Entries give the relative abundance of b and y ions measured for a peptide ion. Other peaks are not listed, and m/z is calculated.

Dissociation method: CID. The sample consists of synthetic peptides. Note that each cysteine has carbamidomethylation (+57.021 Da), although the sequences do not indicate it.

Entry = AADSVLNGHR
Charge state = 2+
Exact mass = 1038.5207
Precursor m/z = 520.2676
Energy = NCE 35
| Peak m/z | abundance | annotation |
| ---: | ---: | ---: |
| 175.119 | 24 | y1 |
| 258.108 | 12 | b3 |
| 298.667 | 1 | y5++ |
| 312.178 | 9 | y2 |
| 345.140 | 9 | b4 |
| 348.201 | 3 | y6++ |
| 369.199 | 35 | y3 |
| 391.717 | 44 | y7++ |
| 433.212 | 4 | b9++ |
| 444.209 | 26 | b5 |
| 449.230 | 69 | y8++ |
| 483.242 | 58 | y4 |
| 484.749 | 40 | y9++ |
| 557.293 | 14 | b6 |
| 596.326 | 100 | y5 |
| 671.336 | 4 | b7 |
| 695.395 | 25 | y6 |
| 728.357 | 6 | b8 |
| 782.427 | 15 | y7 |
| 865.416 | 36 | b9 |
| 897.454 | 17 | y8 |

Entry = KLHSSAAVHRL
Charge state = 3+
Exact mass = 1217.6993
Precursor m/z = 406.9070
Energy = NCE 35
| Peak m/z | abundance | annotation |
| ---: | ---: | ---: |
| 190.126 | 1 | b3++ |
| 213.135 | 13 | y3++ |
| 242.186 | 5 | b2 |
| 262.669 | 14 | y4++ |
| 288.203 | 6 | y2 |
| 298.187 | 15 | y5++ |
| 312.677 | 18 | b6++ |
| 333.706 | 2 | y6++ |
| 348.195 | 22 | b7++ |
| 377.222 | 12 | y7++ |
| 379.245 | 18 | b3 |
| 397.730 | 100 | b8++ |
| 420.738 | 7 | y8++ |
| 425.262 | 54 | y3 |
| 466.259 | 7 | b9++ |
| 466.277 | 7 | b4 |
| 489.267 | 47 | y9++ |
| 524.330 | 11 | y4 |
| 544.310 | 2 | b10++ |
| 545.809 | 46 | y10++ |
| 553.309 | 11 | b5 |
| 595.367 | 14 | y5 |
| 624.346 | 5 | b6 |
| 666.405 | 5 | y6 |
| 695.383 | 12 | b7 |
| 753.437 | 3 | y7 |
| 794.452 | 1 | b8 |
| 840.469 | 1 | y8 |

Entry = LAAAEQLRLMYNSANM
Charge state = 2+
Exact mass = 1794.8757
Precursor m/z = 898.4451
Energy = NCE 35
| Peak m/z | abundance | annotation |
| ---: | ---: | ---: |
| 256.166 | 1 | b3 |
| 264.101 | 4 | y2 |
| 327.203 | 1 | b4 |
| 335.138 | 2 | y3 |
| 422.170 | 7 | y4 |
| 427.248 | 1 | b8++ |
| 456.245 | 2 | b5 |
| 483.790 | 1 | b9++ |
| 536.213 | 9 | y5 |
| 549.310 | 1 | b10++ |
| 550.255 | 7 | y9++ |
| 584.304 | 3 | b6 |
| 630.842 | 3 | b11++ |
| 687.864 | 8 | b12++ |
| 697.388 | 8 | b7 |
| 699.277 | 37 | y6 |
| 731.380 | 15 | b13++ |
| 735.347 | 1 | y12++ |
| 766.898 | 9 | b14++ |
| 770.866 | 2 | y13++ |
| 806.385 | 7 | y14++ |
| 823.920 | 72 | b15++ |
| 830.317 | 12 | y7 |
| 853.489 | 24 | b8 |
| 943.401 | 10 | y8 |
| 966.573 | 27 | b9 |
| 1097.614 | 100 | b10 |
| 1099.502 | 18 | y9 |
| 1212.586 | 6 | y10 |
| 1260.677 | 52 | b11 |
| 1340.645 | 4 | y11 |
| 1374.720 | 28 | b12 |
| 1461.752 | 9 | b13 |
| 1469.688 | 2 | y12 |
| 1532.789 | 22 | b14 |
| 1540.725 | 1 | y13 |
| 1611.762 | 1 | y14 |

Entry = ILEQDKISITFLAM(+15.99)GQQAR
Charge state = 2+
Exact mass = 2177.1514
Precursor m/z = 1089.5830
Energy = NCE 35
| Peak m/z | abundance | annotation |
| ---: | ---: | ---: |
| 356.218 | 2 | b3 |
| 374.215 | 3 | y3 |
| 484.277 | 4 | b4 |
| 502.273 | 2 | y4 |
| 519.263 | 1 | y9++ |
| 559.295 | 14 | y5 |
| 571.327 | 1 | b10++ |
| 599.304 | 13 | b5 |
| 626.329 | 1 | y11++ |
| 701.403 | 2 | b12++ |
| 706.330 | 12 | y6 |
| 726.387 | 1 | y13++ |
| 727.398 | 19 | b6 |
| 777.367 | 31 | y7 |
| 790.435 | 18 | y14++ |
| 810.439 | 1 | b14++ |
| 838.950 | 1 | b15++ |
| 840.483 | 54 | b7 |
| 847.948 | 4 | y15++ |
| 890.451 | 26 | y8 |
| 902.979 | 3 | b16++ |
| 911.978 | 13 | y16++ |
| 927.515 | 15 | b8 |
| 1037.520 | 35 | y9 |
| 1040.599 | 27 | b9 |
| 1138.567 | 68 | y10 |
| 1141.646 | 12 | b10 |
| 1251.651 | 20 | y11 |
| 1288.715 | 11 | b11 |
| 1338.683 | 100 | y12 |
| 1401.799 | 16 | b12 |
| 1451.767 | 37 | y13 |
| 1472.836 | 9 | b13 |
| 1579.862 | 14 | y14 |
| 1619.871 | 5 | b14 |
| 1676.893 | 1 | b15 |
| 1694.889 | 4 | y15 |
| 1804.951 | 3 | b16 |
| 1933.010 | 2 | b17 |
| 1951.991 | 1 | y17 |

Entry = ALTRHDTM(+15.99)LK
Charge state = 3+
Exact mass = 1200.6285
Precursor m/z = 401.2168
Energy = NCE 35
| Peak m/z | abundance | annotation |
| ---: | ---: | ---: |
| 147.113 | 1 | y1 |
| 185.128 | 8 | b2 |
| 221.642 | 1 | b4++ |
| 254.644 | 1 | y4++ |
| 260.197 | 1 | y2 |
| 286.176 | 1 | b3 |
| 290.172 | 8 | b5++ |
| 312.157 | 1 | y5++ |
| 347.685 | 6 | b6++ |
| 407.232 | 1 | y3 |
| 442.277 | 1 | b4 |
| 458.737 | 2 | y7++ |
| 471.727 | 7 | b8++ |
| 508.280 | 6 | y4 |
| 509.261 | 100 | y8++ |
| 528.269 | 6 | b9++ |
| 565.803 | 21 | y9++ |
| 579.336 | 1 | b5 |
| 623.307 | 6 | y5 |
| 694.363 | 1 | b6 |
| 760.366 | 1 | y6 |
| 795.411 | 1 | b7 |
| 942.446 | 1 | b8 |